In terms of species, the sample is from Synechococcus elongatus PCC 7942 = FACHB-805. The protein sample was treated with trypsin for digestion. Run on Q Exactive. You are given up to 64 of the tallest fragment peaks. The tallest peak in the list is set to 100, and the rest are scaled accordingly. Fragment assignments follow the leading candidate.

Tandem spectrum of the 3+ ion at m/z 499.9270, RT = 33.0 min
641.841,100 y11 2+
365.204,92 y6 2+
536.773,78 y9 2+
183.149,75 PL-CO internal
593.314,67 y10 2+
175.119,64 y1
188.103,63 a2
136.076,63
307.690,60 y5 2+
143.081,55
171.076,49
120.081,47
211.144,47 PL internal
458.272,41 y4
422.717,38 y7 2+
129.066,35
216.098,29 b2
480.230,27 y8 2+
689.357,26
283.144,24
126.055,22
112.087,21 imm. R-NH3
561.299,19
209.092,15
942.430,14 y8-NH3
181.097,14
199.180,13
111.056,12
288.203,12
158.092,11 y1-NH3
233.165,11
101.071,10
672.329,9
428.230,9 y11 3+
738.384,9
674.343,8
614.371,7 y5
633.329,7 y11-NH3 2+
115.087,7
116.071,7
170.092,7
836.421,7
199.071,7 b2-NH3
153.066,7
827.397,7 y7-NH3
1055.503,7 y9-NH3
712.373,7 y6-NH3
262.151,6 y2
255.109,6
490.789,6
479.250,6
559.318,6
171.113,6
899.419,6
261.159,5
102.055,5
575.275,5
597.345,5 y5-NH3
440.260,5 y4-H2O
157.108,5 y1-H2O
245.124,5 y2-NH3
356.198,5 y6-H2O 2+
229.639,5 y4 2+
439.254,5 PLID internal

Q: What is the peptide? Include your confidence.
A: NTPLIDDDRPVSR - very strong